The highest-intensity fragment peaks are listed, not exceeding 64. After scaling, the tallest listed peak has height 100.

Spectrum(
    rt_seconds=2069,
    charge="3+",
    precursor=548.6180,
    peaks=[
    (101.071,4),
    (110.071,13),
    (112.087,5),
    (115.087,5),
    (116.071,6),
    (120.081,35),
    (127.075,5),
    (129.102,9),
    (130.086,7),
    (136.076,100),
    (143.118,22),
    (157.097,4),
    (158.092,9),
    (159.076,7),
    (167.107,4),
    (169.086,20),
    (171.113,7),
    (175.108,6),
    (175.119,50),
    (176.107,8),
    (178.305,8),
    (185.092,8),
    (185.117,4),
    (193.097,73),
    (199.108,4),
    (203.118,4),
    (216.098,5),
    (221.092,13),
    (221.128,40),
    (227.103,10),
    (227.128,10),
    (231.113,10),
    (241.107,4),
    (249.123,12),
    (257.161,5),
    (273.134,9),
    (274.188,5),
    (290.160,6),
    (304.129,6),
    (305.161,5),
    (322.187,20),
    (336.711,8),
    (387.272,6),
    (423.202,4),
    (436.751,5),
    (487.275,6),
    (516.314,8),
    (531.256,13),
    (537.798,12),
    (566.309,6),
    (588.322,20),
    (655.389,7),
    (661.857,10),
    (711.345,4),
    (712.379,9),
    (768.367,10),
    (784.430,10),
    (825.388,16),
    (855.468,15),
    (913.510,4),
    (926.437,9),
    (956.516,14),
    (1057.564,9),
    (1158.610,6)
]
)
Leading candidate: GYTFTTTAEREIVR [almost certain]
Modifications: none
Molecular formula: C72H114N20O24
Intensity explained: 64%
Bonds covered: 11 of 13
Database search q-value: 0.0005
Precursor neutral mass: 1642.832 Da
Residues whose order the peaks leave open: G1-Y2, A8-E9
Explained peaks:
136.076: immonium Y
193.097: a(2)
175.119: y(1)
221.128: int TF-28
120.081: immonium F
588.322: y(10)^2+
855.468: y(7)-17
956.516: y(8)-17
221.092: b(2)
537.798: y(9)^2+
249.123: int TF
231.113: int TF-18
784.430: y(6)-17
661.857: y(11)^2+
158.092: y(1)-17
1057.564: y(9)-17
712.379: y(12)^2+
336.711: y(5)^2+
516.314: y(4)
655.389: y(5)-17
487.275: y(8)^2+
387.272: y(3)
1158.610: y(10)-17
304.129: b(3)-18
257.161: y(2)-17
274.188: y(2)
436.751: y(7)^2+
112.087: immonium R-17

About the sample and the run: Biological source: Scylla paramamosain. The peptides result from digestion with trypsin. The fragmentation method was HCD, and the measurements were made on Orbitrap Fusion Lumos.